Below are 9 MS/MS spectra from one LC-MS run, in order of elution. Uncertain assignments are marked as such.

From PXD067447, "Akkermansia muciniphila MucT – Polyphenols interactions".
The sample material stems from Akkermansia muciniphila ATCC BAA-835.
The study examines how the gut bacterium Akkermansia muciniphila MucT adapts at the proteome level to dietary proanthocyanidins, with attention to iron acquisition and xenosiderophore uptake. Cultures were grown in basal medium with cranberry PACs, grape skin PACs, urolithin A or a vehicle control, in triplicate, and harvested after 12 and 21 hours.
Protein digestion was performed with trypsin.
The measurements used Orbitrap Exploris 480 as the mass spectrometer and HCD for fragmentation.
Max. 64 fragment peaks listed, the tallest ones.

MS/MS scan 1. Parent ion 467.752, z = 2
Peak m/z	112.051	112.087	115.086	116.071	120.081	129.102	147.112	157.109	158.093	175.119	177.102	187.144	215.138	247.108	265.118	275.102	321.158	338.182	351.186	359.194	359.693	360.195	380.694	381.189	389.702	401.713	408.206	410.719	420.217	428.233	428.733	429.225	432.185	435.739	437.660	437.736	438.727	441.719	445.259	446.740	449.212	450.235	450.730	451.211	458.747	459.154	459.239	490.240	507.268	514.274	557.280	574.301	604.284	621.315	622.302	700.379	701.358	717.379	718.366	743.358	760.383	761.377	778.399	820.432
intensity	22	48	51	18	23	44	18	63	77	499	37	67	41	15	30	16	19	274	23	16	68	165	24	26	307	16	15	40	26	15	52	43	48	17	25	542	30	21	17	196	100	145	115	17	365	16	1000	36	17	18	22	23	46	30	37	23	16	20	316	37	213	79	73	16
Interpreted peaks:
y1	175.119
y3	445.259
y4	574.301
b4	490.240
b5	604.284
b6	760.383
b6^2+	380.694
y1-H2O	157.109
y1-NH3	158.093
y3-NH3	428.233
y4-NH3	557.280
b6-NH3	743.358
a2	177.102
precursor-H2O^2+	458.747
precursor-NH3^2+	459.239
Imm-R-NH3	112.087
Imm-F	120.081
Candidates, best first:
#1 GFRENRR (prob. 0.45)

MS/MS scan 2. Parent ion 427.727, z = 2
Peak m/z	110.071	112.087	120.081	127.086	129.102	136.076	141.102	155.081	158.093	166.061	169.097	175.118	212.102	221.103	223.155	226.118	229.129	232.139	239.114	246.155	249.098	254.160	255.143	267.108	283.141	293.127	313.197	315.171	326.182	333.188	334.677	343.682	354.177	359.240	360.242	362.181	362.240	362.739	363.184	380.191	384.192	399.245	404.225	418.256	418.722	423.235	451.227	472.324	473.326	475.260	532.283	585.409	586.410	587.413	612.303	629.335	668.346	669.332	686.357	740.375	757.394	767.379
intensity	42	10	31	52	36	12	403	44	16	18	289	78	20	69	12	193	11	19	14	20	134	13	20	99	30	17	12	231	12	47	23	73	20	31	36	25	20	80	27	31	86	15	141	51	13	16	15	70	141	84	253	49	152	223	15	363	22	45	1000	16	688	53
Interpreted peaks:
y1	175.118
y2	246.155
y3	333.188
b2	267.108
y1-NH3	158.093
y2-NH3	229.129
y3-H2O	315.171
b2-H2O	249.098
a2	239.114
precursor-H2O^2+	418.722
Imm-H	110.071
Imm-R-NH3	112.087
Candidates, best first:
#1 EHAALSAR (prob. 0.40)
Probable second peptide in the scan: EHILLAR (2+), giving y3 359.240, b3 380.191, y4 472.324, y5 585.409

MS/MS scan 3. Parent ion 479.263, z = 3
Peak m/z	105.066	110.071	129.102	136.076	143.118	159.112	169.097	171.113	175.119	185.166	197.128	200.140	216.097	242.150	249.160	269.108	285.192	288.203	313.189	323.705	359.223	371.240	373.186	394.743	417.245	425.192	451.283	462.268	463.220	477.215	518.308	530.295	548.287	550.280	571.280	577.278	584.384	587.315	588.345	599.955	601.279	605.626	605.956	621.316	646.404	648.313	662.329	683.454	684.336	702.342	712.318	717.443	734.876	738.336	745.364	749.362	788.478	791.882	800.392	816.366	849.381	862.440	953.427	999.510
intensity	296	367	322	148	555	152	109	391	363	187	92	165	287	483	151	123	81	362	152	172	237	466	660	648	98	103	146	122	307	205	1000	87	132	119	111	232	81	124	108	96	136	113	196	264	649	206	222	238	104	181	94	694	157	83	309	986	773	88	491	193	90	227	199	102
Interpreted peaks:
y1	175.119
y2	288.203
y6	717.443
y6^2+	359.223
y7	788.478
y7^2+	394.743
y5-NH3^2+	285.192
Candidates, best first:
#1 TKEM[Oxidation]AAAMGKLLR (prob. 0.45)
Probable second peptide in the scan: GLAAKFPVR (2+), giving b2 171.113, b3 242.150, b4 313.189, y3 371.240, y4 518.308, b6 588.345, y5 646.404

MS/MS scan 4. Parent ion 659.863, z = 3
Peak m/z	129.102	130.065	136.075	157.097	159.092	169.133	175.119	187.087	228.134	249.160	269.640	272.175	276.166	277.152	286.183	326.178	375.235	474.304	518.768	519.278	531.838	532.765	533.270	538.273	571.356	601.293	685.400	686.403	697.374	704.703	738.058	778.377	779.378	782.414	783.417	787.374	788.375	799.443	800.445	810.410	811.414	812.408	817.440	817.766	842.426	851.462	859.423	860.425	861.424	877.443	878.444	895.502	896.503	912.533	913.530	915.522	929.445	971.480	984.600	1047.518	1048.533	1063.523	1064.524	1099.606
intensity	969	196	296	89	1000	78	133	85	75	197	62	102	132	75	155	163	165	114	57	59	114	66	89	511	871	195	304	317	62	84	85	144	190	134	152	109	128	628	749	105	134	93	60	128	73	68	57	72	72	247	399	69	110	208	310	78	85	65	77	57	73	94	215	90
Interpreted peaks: -
Candidates, best first: no confident match
Part of the spectrum fits: YLKNGSDVWLNNPVVTR (3+), giving y1 175.119, y2 276.166, b2 277.152, y3 375.235, y4 474.304, y5 571.356, y6 685.400, b7 778.377, y7 799.443, b8 877.443, b9 1063.523

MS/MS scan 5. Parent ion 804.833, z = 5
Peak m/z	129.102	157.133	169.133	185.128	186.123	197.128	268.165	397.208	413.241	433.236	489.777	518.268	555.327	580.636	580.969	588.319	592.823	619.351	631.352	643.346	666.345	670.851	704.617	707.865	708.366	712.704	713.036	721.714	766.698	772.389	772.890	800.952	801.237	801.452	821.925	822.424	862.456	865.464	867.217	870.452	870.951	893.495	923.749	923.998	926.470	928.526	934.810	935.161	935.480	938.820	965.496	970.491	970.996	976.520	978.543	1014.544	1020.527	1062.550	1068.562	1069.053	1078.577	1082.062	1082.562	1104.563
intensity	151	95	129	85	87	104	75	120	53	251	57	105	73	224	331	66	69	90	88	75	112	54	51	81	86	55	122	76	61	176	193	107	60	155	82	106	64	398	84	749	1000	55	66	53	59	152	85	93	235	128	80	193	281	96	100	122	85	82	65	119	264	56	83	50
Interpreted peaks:
y5	518.268
y6	631.352
y8	865.464
y8^2+	433.236
y9	978.543
y9^2+	489.777
b6	555.327
b11	1104.563
b13^2+	670.851
precursor-H2O^5+	801.237
Candidates, best first:
#1 AAGKNIGYLTDVHPKDAPGEK[Acetyl]PSAAVADLILPHLGANTR (prob. 0.30)
#2 AAGKNIGYLTDVHPK[Acetyl]DAPGEKPSAAVADLILPHLGANTR (prob. 0.30)
Positional isomers that this scan does not fully resolve.

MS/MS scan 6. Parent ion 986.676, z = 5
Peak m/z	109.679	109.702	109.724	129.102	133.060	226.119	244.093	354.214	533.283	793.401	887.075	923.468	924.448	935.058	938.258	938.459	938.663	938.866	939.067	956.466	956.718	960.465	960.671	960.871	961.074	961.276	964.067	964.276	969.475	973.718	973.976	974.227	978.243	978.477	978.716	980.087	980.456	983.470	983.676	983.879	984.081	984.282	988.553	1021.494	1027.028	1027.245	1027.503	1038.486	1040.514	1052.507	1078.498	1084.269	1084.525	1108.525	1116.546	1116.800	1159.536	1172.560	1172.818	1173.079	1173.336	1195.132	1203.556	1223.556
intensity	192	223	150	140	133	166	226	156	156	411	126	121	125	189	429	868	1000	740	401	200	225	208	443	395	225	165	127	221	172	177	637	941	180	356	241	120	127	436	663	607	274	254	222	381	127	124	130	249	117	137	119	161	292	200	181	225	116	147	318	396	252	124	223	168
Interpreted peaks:
y9	1116.546
y19^2+	1159.536
y1-H2O	129.102
Candidates, best first:
#1 VKVSFTYRRLDSYFEYPTPYVDYNQWPSVPDPHLYNTEDK (prob. 0.45)

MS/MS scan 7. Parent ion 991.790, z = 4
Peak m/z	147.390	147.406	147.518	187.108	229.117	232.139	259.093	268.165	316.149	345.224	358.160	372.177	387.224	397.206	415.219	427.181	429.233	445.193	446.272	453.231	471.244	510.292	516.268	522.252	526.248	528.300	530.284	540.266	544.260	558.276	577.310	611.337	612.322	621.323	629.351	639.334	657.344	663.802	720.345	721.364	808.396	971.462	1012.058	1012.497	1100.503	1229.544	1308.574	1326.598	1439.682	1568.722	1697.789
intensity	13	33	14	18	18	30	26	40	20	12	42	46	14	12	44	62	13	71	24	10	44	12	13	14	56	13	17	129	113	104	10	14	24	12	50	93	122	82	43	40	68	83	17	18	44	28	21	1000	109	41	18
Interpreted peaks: -
Candidates, best first: no peptide assigned
Part of the spectrum fits: VSVEELPEEYSGSMTLGR (2+), giving b2 187.108, y2 232.139, y3 345.224, b4 415.219, y4 446.272, b5 544.260, y5 577.310, b6 657.344, y7 721.364, y8 808.396, y9 971.462, y10 1100.503, y11 1229.544, y12 1326.598, y13 1439.682, y14 1568.722

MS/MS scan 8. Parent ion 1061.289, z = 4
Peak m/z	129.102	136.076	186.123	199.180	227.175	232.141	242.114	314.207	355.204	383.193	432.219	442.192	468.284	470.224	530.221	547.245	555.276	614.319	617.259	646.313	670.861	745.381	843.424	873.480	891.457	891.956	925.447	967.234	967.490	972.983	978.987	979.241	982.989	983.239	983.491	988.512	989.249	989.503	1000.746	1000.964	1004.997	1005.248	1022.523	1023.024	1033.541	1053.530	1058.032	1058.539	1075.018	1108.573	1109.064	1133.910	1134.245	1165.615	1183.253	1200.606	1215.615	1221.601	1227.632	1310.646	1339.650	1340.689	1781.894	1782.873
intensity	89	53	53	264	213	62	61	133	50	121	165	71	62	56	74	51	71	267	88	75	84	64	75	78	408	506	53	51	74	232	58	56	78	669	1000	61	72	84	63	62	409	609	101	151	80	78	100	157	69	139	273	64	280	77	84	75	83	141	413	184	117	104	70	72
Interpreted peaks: -
Candidates, best first: no reliable match

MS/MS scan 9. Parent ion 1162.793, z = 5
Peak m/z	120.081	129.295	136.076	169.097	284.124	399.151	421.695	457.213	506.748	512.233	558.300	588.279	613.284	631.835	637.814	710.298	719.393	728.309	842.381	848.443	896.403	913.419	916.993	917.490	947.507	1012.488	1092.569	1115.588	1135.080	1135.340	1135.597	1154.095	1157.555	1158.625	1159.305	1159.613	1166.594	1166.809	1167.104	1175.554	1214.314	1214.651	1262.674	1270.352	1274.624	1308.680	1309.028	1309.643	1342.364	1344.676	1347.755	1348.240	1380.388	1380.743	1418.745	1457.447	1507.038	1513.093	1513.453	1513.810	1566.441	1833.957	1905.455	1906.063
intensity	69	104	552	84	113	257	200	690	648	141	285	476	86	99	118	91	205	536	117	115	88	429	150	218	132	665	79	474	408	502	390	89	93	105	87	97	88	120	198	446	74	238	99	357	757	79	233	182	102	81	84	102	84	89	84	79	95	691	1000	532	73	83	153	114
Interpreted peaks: -
Candidates, best first: not identified